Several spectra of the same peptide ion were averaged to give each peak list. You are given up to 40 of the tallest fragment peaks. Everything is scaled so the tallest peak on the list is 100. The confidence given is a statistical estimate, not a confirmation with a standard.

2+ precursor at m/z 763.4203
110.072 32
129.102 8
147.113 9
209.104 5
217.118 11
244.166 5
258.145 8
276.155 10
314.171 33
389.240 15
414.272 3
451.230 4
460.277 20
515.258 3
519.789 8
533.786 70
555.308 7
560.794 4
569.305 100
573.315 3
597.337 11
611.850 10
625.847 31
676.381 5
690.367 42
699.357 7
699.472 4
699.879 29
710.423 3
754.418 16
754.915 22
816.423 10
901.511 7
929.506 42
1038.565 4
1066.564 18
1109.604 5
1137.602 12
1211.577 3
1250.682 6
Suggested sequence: RTQESTLLHAIEK (firm)
Molecular formula: C65H112N20O22
Calculated monoisotopic mass: 1524.8260 Da
Matched intensity: 85%
Cleavages seen: 7 of 12
Fragment ions: 110.07 -> immonium H, 129.10 -> y1-H2O, 147.11 -> y1, 209.10 -> int(HA), 258.15 -> y2-H2O, 276.16 -> y2, 314.17 -> int(AIE), 389.24 -> y3, 451.23 -> int(HAIE), 460.28 -> y4, 515.26 -> b4, 533.79 -> b9++, 560.79 -> b10-NH3++, 569.31 -> b10++, 597.34 -> y5, 625.85 -> b11++, 690.37 -> b12++, 710.42 -> y6, 754.42 -> precursor-H2O++, 754.92 -> precursor-NH3++, 816.42 -> b7, 901.51 -> a8, 929.51 -> b8, 1038.57 -> a9, 1066.56 -> b9, 1109.60 -> a10, 1137.60 -> b10, 1250.68 -> b11

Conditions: Sample organism: Escherichia coli. Fragmentation mode: HCD.